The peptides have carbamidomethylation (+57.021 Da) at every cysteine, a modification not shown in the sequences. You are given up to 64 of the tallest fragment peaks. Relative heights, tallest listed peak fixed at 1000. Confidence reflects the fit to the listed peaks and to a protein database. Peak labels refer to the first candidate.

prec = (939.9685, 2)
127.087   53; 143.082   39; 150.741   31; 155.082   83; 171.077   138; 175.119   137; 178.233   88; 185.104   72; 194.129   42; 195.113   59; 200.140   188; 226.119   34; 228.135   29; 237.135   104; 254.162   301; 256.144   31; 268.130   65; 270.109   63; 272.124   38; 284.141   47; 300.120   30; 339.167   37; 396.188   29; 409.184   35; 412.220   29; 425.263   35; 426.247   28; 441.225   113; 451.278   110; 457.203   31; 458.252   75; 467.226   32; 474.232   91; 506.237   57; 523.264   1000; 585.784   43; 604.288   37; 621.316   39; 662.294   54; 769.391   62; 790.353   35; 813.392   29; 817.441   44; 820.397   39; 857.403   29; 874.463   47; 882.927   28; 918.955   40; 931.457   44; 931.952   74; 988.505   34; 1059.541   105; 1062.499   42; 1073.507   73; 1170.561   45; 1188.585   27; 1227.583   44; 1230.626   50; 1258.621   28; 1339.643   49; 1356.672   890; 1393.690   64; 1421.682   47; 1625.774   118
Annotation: b5 = 523.26; y12 = 1356.67; b2 = 254.16; y1 = 175.12; y15 = 1625.77; y3-17 = 441.23; y9 = 1059.54; b2-17 = 237.14; internal PG = 155.08; y3 = 458.25; precursor-17^2 13C = 931.95; a14 = 1393.69; internal PGD = 270.11; b5-17 = 506.24; internal PG-28 = 127.09; a13 = 1230.63; y12-17 = 1339.64; y7 = 874.46; b14 = 1421.68; internal PW = 284.14; precursor-17^2 = 931.46; y6 = 817.44; y10-18^2 = 585.78; b11 = 1062.50; b8 = 820.40; y4 = 621.32; internal AEA = 272.12; y4-17 = 604.29; y8 = 988.51; internal PW-28 = 256.14; y15^2 = 813.39; b13 = 1258.62; y16-17^2 = 882.93; y10 = 1188.59
Ranked matches:
  PRPGDPAEANGPVYPWR [99%]
Mods: none | Calculated monoisotopic mass: 1877.9173 Da | Intensity explained: 71% | Bonds covered: 10 of 16 | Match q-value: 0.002 | From protein: Cartilage intermediate layer protein 2 (CILP2, Q8IUL8) | Position in protein: 866-882 | Neutral mass: 1877.922 Da

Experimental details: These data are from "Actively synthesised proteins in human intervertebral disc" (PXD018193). The sample was prepared from Homo sapiens. Experimental condition: material: annulus fibrosus; clinical group: adolescent idiopathic scoliosis (young, non-degenerated); treatment: ex vivo explant culture with heavy arginine and lysine in hypoxia (1% oxygen); time: 7 days; medium: arginine- and lysine-free alpha-MEM with 10% dialysed FBS, Arg6 and Lys4. The proteins were cleaved with trypsin. Tandem mass spectra were obtained on Orbitrap Fusion Lumos by means of HCD fragmentation.